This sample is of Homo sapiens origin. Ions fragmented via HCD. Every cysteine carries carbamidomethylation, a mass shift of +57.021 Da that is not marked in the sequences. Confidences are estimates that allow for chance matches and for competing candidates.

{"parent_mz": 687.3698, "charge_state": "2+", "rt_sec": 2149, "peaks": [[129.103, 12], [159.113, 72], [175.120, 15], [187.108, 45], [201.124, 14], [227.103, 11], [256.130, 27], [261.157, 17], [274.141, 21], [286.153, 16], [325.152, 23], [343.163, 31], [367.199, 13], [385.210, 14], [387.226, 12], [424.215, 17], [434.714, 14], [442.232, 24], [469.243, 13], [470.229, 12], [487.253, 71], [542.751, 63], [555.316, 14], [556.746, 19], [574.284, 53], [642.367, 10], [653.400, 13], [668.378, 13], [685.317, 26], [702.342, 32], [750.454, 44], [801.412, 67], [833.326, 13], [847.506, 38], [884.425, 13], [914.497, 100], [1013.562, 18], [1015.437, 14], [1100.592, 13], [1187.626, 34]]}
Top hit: SVSSVLVQSPENK
Probability: 0.99
Not ruled out: none
PTMs: none | Formula: C58H100N16O22 | Mass error: +3.8 ppm | Bonds covered: 9 of 12 | Order not fixed by the main ion series: S1-V2, P10-E11, N12-K13
What each peak is:
* 129.103 = y1-H2O
* 159.113 = a2
* 187.108 = b2
* 227.103 = internal-PE
* 256.130 = b3-H2O
* 261.157 = y2
* 274.141 = b3
* 343.163 = b4-H2O
* 387.226 = internal-SSVL
* 442.232 = b5-H2O
* 469.243 = y4-H2O
* 470.229 = y4-NH3
* 487.253 = y4
* 555.316 = b6-H2O
* 574.284 = y5
* 685.317 = y6-NH3
* 702.342 = y6
* 801.412 = y7
* 914.497 = y8
* 1013.562 = y9
* 1100.592 = y10
* 1187.626 = y11